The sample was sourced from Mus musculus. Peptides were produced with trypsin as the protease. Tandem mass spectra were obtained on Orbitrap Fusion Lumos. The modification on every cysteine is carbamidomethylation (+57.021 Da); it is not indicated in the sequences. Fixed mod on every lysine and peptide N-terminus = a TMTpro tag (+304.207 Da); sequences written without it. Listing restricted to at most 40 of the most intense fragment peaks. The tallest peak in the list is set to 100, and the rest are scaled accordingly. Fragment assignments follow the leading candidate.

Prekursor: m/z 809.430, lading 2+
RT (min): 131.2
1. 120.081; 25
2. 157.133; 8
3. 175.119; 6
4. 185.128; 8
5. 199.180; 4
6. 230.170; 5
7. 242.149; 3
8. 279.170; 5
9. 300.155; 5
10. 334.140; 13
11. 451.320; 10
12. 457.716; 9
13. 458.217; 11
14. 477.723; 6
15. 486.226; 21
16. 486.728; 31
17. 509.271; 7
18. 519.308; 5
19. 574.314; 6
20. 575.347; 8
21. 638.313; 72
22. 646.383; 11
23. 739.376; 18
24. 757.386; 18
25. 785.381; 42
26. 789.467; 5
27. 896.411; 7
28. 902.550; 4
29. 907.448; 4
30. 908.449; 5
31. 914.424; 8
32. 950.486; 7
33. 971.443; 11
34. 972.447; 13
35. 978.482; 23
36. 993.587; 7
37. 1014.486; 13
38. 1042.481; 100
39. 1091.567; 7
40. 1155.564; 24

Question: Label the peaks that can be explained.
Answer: 279.170 -> y2 +LF, 509.271 -> b2 +GM[Oxidation], 638.313 -> b3 +E, 785.381 -> b4 +F, 914.424 -> b5 +E, 971.443 -> b6 +G, 1042.481 -> b7 +A, 1155.564 -> b8 +I, 1091.567 -> y10-18, 574.314 -> b3-64, 896.411 -> b5-18, 907.448 -> b6-64, 978.482 -> b7-64, 757.386 -> a4, 1014.486 -> a7, 157.133 -> internal AI-28, 185.128 -> internal AI, 242.149 -> internal GAI, 334.140 -> internal FEG, 120.081 -> F immonium

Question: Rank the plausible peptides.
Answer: GM[Oxidation]EFEGAIIALF
Conf.: 99%
Next best: n/a

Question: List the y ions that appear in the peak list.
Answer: y2.

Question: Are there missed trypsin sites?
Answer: Zero missed sites.

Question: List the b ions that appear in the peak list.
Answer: b2, b3, b4, b5, b6, b7 and b8.

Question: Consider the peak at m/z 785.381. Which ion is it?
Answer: m/z 785.381 is identified as b4, representing the first 4 residues (GMEF), charge 1+.